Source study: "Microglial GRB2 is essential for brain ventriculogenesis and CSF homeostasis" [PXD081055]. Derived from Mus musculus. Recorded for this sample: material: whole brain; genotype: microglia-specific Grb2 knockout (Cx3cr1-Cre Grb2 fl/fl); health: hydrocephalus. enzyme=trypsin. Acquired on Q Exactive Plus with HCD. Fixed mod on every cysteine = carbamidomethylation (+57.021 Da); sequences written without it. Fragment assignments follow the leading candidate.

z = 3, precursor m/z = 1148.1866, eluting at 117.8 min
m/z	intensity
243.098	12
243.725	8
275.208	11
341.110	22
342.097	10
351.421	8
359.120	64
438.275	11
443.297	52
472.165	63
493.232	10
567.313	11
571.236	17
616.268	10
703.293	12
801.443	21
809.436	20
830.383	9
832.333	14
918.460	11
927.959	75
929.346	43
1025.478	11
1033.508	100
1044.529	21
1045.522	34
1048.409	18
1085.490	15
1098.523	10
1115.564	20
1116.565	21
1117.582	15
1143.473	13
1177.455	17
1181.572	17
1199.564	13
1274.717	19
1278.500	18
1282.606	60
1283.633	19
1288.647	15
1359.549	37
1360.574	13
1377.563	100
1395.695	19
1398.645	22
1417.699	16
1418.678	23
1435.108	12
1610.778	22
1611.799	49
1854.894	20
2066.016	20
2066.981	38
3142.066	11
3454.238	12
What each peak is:
275.208 y2 +KK
438.275 y3 +Y
567.313 y4 +E
809.436 y6 +LE
1181.572 y9 +DQE
1282.606 y10 +T
1395.695 y11 +L
1610.778 y13 +SQ
1854.894 y15 +PF
927.959 y15++
2066.016 y17 +PN
1033.508 y17++
359.120 b4
703.293 b7 +TKD
832.333 b8 +E
1048.409 b10 +SE
1177.455 b11 +E
1278.500 b12 +T
1377.563 b13 +V
341.110 b4-H2O
571.236 b6-NH3
1359.549 b13-H2O
Peptide: GDADTKDESEETVPNPFSQLTDQELEEYKK - high
Modifications: none; Elemental formula: C146H224N36O60; Calculated monoisotopic mass: 3441.5583 Da; Precursor mass error: -5.9 ppm; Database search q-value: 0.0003; Protein match: Beta-adducin (Add2, Q9QYB8); Protein's organism: Mus musculus; Order taken from the database: G1-D4, T5-D7, S9-E10, P14-N15, P16-F17, S18-Q19, D22-E24, L25-E26